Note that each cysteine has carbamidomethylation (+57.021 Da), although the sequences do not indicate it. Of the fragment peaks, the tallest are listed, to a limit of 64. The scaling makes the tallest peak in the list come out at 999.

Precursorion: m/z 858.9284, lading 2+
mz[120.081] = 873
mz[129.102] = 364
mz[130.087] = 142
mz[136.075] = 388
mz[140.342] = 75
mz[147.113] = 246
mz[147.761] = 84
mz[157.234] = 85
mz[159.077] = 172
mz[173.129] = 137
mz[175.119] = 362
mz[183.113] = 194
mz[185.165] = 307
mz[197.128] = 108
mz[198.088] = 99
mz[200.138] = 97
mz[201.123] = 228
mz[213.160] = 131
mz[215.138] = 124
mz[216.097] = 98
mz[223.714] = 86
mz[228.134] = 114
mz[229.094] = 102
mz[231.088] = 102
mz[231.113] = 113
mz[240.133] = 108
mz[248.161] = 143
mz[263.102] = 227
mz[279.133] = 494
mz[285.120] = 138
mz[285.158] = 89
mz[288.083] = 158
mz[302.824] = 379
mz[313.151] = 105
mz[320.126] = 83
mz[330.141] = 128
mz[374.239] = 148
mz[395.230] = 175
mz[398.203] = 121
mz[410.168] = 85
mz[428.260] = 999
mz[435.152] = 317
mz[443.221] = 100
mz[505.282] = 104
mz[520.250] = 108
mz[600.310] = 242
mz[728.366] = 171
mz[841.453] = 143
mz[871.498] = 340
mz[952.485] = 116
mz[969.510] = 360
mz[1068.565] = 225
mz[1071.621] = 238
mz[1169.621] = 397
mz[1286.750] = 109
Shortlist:
1. FDGDITVQLQGDGPVR (firm, 99%)
Elemental formula: C74H117N21O26; Monoisotopic mass: 1715.8479 Da; Precursor error: -3.3 ppm; Share of listed intensity explained: 41%; Backbone bonds with an ion: 11 of 15; Source protein: 33 kDa chaperonin (hslO, B4F026); Position in protein: 61-76; Measured neutral mass: 1715.842 Da
Identified fragments:
175.119	y1
428.260	y4
600.310	y6
728.366	y7
841.453	y8
969.510	y9
1068.565	y10
1169.621	y11
263.102	b2
320.126	b3
435.152	b4
952.485	y9-NH3
288.083	int DGD
120.081	imm. F

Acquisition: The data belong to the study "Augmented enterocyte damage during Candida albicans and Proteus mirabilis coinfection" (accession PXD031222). The study covers Candida albicans and Proteus mirabilis HI4320. The sample: strain: HI4320; medium: KBM cell culture medium; treatment: none (unconditioned medium); time: 5 h. The protein sample was treated with trypsin for digestion. Spectrometer: Q Exactive HF.